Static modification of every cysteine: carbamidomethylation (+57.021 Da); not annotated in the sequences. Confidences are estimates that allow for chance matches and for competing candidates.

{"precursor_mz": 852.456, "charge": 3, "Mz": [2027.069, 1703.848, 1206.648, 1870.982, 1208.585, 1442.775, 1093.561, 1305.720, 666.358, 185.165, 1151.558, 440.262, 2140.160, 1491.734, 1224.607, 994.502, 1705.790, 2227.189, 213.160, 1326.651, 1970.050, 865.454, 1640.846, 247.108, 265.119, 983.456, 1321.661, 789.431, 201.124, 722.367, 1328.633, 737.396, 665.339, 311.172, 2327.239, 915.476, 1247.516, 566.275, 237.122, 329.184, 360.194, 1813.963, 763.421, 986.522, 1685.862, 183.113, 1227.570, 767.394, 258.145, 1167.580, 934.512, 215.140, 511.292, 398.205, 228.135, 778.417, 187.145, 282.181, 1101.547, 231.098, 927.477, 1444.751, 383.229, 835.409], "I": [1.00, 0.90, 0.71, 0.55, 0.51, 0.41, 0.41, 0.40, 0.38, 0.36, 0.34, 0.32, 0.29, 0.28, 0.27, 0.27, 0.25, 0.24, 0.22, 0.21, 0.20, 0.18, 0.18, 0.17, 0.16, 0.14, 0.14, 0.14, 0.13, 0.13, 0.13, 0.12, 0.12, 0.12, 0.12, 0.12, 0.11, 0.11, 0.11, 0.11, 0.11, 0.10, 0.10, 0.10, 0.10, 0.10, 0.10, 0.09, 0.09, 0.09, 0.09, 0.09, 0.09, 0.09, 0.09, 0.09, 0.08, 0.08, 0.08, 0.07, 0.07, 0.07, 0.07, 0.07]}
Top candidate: AGVTSLGVGGTNVHVIVEQAPEPAPR (99%)
PTMs: none
Molecular formula: C111H183N33O36
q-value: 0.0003
Precursor neutral mass: 2554.346 Da
Assignments: 440.26 is y4, 666.36 is y6, 737.40 is y7, 865.45 is y8, 994.50 is y9, 1093.56 is y10, 1206.65 is y11, 1305.72 is y12, 1442.78 is y13, 1813.96 is y17, 1870.98 is y18, 1970.05 is y19, 2027.07 is y20, 2140.16 is y21, 2227.19 is y22, 228.14 is b3, 329.18 is b4, 360.19 is y7-18^2, 927.48 is y18-17^2, 311.17 is b4-18, 398.21 is b5-18, 511.29 is b6-18, 183.11 is int. VT-18, 185.17 is int. VI-28, 201.12 is int. VT, 213.16 is int. VI, 258.15 is int. GVT

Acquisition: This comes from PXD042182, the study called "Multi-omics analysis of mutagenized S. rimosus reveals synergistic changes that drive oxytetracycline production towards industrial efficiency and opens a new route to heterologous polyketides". The sample material stems from Streptomyces rimosus subsp. rimosus. Sample conditions: material: cells. Enzyme used for proteolysis: trypsin. Acquired on Q Exactive HF. These are deconvoluted peaks, so an ion of higher charge, the precursor included, can appear at its 1+ m/z.